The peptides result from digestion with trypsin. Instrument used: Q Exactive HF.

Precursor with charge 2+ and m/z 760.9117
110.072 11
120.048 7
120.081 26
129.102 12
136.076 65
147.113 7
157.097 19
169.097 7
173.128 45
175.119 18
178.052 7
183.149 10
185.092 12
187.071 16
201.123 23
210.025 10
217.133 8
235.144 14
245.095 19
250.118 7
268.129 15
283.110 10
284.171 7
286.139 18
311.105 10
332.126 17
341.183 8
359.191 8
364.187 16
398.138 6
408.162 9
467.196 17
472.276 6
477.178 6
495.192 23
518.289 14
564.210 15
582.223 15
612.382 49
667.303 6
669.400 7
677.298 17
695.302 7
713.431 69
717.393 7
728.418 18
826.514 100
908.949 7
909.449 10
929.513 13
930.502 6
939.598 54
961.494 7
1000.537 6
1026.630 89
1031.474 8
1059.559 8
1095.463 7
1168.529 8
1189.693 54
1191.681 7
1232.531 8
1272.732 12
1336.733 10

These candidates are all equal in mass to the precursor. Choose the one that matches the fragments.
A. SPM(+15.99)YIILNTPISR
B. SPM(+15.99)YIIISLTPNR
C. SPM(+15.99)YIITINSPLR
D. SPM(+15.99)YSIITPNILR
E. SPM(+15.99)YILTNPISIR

D, sequence SPM(+15.99)YSIITPNILR. Matches (b and y ions) = 8 for A, 8 for B, 8 for C, 14 for D and 8 for E.

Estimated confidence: 0.99
Explained peaks: 136.076 imm Y; 157.097 a2; 173.128 internal-SI-CO; 175.119 y1; 185.092 b2; 201.123 internal-SI; 245.095 internal-PM(+15.99); 268.129 b3-CH4SO; 283.110 internal-M(+15.99)Y-CO; 311.105 internal-M(+15.99)Y; 332.126 b3; 364.187 internal-YSI; 398.138 internal-M(+15.99)YS; 408.162 internal-PM(+15.99)Y; 467.196 a4; 477.178 b4-H2O; 495.192 b4; 564.210 b5-H2O; 582.223 b5; 612.382 y5; 677.298 b6-H2O; 695.302 b6; 713.431 y6; 717.393 y12^2+; 826.514 y7; 939.598 y8; 1026.630 y9; 1189.693 y10; 1272.732 y11-CH4SO; 1336.733 y11